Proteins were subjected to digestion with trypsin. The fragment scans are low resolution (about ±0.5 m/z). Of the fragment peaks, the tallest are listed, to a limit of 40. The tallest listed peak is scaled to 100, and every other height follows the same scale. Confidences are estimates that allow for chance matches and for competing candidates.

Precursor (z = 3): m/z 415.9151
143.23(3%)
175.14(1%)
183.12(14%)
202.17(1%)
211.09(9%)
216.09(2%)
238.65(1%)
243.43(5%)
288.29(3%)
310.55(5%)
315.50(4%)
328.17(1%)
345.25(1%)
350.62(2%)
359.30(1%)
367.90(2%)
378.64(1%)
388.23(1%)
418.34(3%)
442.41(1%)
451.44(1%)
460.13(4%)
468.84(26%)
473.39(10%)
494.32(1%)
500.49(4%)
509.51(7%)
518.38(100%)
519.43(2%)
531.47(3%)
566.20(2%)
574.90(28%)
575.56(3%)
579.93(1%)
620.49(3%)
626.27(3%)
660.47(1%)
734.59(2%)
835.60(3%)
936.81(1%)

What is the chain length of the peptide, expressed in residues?
11 residues in total.

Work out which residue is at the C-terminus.
Residue: arginine (R).

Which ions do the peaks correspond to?
183.12 a2
211.09 b2
288.29 y2
418.34 y7++
468.84 y8++
473.39 y4
509.51 y9-H2O++
518.38 y9++
574.90 y10++
620.49 y5
626.27 b6
835.60 y7

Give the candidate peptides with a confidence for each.
PLVTTNFGKIR 98%

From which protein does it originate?
Neuroligin-1 (Nlgn1, Q99K10, Mus musculus), residues 53 to 63 (other genes whose proteins hold it: 2).

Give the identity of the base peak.
m/z 518.38: y9++, the last 9 residues (VTTNFGKIR), charge 2+.